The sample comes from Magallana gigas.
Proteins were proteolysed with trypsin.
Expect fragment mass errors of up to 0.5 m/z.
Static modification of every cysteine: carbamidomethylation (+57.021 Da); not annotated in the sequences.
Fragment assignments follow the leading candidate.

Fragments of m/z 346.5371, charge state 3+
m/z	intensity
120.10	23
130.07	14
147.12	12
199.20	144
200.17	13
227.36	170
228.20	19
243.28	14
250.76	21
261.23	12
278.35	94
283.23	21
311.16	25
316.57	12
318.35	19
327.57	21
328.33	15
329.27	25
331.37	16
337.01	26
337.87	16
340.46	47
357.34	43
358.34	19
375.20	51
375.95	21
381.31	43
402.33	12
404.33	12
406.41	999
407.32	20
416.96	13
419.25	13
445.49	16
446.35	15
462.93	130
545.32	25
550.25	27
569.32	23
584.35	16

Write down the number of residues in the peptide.
9 residues.

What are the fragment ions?
y7++ (406.41); b2 (227.36); a2 (199.20); y8++ (462.93); y5 (569.32)

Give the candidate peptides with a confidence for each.
- IIIEDIHGK, 0.98